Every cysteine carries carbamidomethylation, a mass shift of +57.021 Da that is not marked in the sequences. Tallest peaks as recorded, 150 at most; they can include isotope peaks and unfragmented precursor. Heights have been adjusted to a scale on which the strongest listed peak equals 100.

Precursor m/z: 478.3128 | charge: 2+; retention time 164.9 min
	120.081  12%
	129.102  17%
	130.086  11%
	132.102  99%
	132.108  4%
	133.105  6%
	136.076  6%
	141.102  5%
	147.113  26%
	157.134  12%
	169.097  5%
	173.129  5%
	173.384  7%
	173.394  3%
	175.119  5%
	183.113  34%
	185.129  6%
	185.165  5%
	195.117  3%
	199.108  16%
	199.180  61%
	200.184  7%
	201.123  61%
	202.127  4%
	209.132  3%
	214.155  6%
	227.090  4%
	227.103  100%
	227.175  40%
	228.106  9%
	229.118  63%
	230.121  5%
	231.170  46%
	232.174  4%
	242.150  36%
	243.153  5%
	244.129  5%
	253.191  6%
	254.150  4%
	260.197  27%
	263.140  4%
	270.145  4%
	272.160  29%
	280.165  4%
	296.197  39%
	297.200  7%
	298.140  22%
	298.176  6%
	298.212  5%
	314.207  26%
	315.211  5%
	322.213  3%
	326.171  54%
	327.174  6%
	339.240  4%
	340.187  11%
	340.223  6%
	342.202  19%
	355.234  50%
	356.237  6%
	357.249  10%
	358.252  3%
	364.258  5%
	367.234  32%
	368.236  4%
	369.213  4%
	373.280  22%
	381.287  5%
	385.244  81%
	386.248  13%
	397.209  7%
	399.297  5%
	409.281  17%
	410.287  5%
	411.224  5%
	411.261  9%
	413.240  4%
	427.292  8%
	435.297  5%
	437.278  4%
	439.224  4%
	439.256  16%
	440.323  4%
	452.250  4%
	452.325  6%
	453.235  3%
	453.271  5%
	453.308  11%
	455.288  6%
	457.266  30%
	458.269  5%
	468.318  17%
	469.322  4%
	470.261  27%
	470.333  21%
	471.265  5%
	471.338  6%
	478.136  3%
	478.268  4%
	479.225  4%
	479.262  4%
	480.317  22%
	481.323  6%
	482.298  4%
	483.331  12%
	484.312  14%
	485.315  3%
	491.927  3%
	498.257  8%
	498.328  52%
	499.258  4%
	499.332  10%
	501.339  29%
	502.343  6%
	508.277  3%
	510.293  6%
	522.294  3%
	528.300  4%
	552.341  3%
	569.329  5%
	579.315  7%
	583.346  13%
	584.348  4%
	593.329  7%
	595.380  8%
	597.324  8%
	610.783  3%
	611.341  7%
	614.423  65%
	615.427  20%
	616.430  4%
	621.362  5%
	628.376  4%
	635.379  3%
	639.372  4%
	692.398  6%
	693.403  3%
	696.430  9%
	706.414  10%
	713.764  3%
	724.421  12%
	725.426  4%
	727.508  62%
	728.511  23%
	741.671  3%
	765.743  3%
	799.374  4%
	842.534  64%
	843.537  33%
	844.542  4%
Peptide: LDILQILK
ID confidence: secure
PTMs: none; Chemical formula: C45H82N10O12; Share of listed intensity explained: 36%; Neutral mass: 954.611 Da; Order taken from the database: none
Assigned peaks:
129.102  y1-H2O+
130.086  y1-NH3+
147.113  y1+
201.123  a2+
202.127  a2+ M+1
229.118  b2+
230.121  b2+ M+1
260.197  y2+
314.207  a3+
315.211  a3+ M+1
342.202  b3+
355.234  int. ILQ
356.237  int. ILQ M+1
364.258  y6++
373.280  y3+
437.278  b4-H2O+
455.288  b4+
468.318  int. ILQI
469.322  int. ILQI M+1
470.261  int. DILQ
471.265  int. DILQ M+1
483.331  y4-H2O+
484.312  y4-NH3+
485.315  y4-NH3+ M+1
501.339  y4+
502.343  y4+ M+1
583.346  b5+
584.348  b5+ M+1
614.423  y5+
615.427  y5+ M+1
616.430  y5+ M+2
696.430  b6+
727.508  y6+
728.511  y6+ M+1
842.534  y7+
843.537  y7+ M+1
844.542  y7+ M+2
Probable co-eluting peptide: ILSLAPEVL, charge 2, m/z 477.80; its peaks: y1+ 132.102, b2+ 227.175, y2+ 231.170, b4+ 427.292, y4+ 457.266, b5+ 498.328, y5+ 528.300, b6+ 595.380, b7+ 724.421

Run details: Sample conditions: organism: human gut microbiota; material: fecal microbes (stool). Digestion: trypsin. Peptides were fragmented with HCD and the spectra were recorded on Orbitrap Fusion.